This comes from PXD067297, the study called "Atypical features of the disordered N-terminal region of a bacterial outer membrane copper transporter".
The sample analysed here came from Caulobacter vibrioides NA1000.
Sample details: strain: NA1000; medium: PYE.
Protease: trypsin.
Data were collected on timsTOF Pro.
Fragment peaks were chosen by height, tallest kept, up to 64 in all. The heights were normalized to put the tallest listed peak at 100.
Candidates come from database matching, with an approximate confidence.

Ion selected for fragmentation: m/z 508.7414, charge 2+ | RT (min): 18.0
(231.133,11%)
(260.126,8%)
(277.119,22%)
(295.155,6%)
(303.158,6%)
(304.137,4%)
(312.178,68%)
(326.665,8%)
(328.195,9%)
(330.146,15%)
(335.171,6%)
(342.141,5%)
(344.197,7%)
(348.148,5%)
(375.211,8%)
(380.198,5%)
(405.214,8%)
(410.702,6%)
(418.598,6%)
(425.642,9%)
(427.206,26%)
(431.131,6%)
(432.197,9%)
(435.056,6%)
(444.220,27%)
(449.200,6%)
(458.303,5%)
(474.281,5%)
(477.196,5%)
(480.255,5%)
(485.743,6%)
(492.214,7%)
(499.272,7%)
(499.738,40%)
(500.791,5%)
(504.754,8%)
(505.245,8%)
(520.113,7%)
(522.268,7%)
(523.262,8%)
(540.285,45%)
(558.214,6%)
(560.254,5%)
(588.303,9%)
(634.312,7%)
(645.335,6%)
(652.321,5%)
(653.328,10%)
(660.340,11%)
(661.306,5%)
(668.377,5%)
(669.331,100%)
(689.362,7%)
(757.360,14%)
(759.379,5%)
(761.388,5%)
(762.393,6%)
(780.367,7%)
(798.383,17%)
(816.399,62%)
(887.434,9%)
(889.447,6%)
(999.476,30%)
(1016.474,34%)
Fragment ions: 312.178 [y2 +HR], 427.206 [y3 +D], 540.285 [y4 +L], 669.331 [y5 +E], 335.171 [y5(2+)], 816.399 [y6 +F], 887.434 [y7 +A], 444.220 [y7(2+)], 477.196 [b4], 295.155 [y2-NH3], 522.268 [y4-H2O], 523.262 [y4-NH3], 798.383 [y6-H2O], 330.146 [b3-H2O], 449.200 [a4], 499.738 [precursor-H2O(2+)], 1016.474 [precursor], 277.119 [internal-FE]
Likeliest peptide: EAFELDHR, 99%
Mods: none | Molecular formula: C44H65N13O15 | Theoretical neutral mass: 1015.4723 Da | Error: -4.0 ppm | Explained intensity: 60% | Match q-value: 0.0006 | Organism: Caulobacter vibrioides | Order not fixed by the main ion series: H7-R8